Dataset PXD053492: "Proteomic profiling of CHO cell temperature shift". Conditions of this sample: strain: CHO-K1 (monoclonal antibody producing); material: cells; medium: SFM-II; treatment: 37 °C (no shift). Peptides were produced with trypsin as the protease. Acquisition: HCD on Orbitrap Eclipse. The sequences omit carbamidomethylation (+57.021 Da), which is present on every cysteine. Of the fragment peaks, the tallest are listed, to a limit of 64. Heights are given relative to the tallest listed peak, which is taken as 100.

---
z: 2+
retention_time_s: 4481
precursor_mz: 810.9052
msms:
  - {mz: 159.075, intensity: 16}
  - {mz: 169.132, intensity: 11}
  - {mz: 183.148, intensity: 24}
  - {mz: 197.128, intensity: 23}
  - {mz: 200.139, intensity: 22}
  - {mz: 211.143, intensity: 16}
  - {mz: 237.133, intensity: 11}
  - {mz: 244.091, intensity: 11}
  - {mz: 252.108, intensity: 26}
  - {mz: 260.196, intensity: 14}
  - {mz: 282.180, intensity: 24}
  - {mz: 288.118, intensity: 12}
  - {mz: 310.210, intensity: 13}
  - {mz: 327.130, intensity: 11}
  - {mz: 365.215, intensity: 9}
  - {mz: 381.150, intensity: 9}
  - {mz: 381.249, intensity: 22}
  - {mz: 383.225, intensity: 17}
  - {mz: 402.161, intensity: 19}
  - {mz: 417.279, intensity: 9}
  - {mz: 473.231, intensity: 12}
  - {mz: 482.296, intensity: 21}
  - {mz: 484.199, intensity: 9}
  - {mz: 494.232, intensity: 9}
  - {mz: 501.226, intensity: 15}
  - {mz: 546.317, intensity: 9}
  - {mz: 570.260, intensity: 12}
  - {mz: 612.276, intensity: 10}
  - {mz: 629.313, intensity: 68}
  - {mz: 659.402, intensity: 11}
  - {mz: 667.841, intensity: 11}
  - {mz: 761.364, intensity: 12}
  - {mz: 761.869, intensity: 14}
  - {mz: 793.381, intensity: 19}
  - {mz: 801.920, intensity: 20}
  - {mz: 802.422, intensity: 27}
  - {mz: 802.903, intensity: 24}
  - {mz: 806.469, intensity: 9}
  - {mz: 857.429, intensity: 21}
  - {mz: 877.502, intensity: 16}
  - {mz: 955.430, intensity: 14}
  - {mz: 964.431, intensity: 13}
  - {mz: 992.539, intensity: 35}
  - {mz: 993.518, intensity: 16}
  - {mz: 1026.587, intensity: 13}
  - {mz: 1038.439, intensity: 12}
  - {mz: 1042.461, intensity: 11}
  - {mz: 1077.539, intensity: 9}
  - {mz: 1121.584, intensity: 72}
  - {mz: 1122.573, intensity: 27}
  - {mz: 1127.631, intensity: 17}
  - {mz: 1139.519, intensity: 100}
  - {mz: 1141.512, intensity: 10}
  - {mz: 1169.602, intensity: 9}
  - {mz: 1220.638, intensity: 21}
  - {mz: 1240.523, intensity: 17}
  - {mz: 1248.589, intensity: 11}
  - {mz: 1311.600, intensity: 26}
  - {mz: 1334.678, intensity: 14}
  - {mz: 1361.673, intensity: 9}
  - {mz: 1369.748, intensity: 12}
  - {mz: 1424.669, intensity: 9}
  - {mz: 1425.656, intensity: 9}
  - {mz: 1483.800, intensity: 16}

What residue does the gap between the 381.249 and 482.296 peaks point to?
Gap 101.047: threonine (T), residue mass 101.048.

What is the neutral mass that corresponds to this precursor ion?
1619.796 Da, from (m/z − 1.00728) × 2.

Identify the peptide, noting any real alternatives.
VPIATPSPNDPWNGR
Reliability: 0.99
Other possibilities: none in contention

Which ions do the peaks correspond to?
629.313 y5+ | 955.430 y8+ | 1042.461 y9+ | 1139.519 y10+ | 570.260 y10++ | 1311.600 y12+ | 1424.669 y13+ | 761.364 y14++ | 197.128 b2+ | 310.210 b3+ | 381.249 b4+ | 482.296 b5+ | 612.276 y11-NH3++ | 169.132 a2+ | 282.180 int. PIA | 327.130 int. PND | 383.225 int. PIAT | 761.869 y14++ M+1

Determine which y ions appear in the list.
y5, y8, y9, y10, y12, y13 and y14.

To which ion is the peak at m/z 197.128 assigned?
m/z 197.128, ion b2+, the first 2 residues (VP), charge 1+.

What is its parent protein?
E3 ubiquitin-protein ligase CBL (H671_4g13114, A0A061I5T4), residues 617 to 631 (not unique: other genes encoding it, 1).

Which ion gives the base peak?
That peak, m/z 1139.519, is y10+: the last 10 residues (PSPNDPWNGR), charge 1+.